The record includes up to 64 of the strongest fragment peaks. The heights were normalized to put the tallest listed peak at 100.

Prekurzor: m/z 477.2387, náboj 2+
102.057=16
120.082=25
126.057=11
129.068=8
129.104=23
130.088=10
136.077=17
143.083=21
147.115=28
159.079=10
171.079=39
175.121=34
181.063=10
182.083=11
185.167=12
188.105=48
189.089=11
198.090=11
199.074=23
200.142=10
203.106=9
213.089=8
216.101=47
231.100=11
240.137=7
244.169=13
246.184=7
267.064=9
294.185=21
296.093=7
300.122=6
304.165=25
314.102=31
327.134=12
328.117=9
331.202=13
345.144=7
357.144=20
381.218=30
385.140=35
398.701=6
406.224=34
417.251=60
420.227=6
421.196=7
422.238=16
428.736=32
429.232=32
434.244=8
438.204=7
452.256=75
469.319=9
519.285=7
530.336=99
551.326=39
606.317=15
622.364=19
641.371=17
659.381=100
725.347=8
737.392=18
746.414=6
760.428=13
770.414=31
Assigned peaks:
y1 +K: 147.115
y2 +F: 294.185
y3 +S: 381.218
y4 +A: 452.256
y5 +V: 551.326
y6 +A: 622.364
y7 +D: 737.392
y1-H2O: 129.104
y1-NH3: 130.088
y4-H2O: 434.244
b2-H2O: 199.074
b3-H2O: 314.102
b4-H2O: 385.140
a1: 102.057
a2: 189.089
imm. F: 120.082
Assignment: ESDAVASFK
Confidence: high
Modifications: none
Elemental formula: C41H64N10O16
Precursor error: +13.3 ppm
Backbone bonds with an ion: 7 of 8
From protein: Isopentenyl-diphosphate delta-isomerase (fni, A0ABM9UYE7)
Protein's organism: Leuconostoc gasicomitatum
Neutral mass: 952.463 Da
Residues whose order the peaks leave open: E1-S2
Likely also present: KAGLVVGTVSSTPSK/3 at m/z 477.62, with b2 200.142, y3 331.202, b5 469.319, y5 519.285, y6 606.317

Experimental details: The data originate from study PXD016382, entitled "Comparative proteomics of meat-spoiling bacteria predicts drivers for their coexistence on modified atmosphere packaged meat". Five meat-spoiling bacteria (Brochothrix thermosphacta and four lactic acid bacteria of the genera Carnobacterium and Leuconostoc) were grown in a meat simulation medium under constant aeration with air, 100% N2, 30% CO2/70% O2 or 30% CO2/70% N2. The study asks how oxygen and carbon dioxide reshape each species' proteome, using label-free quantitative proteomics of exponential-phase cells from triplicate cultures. Recorded for this sample: material: bacterial cells; medium: meat simulation medium; time: exponential growth phase. For digestion, trypsin was used. Instrument: Q Exactive HF-X, HCD.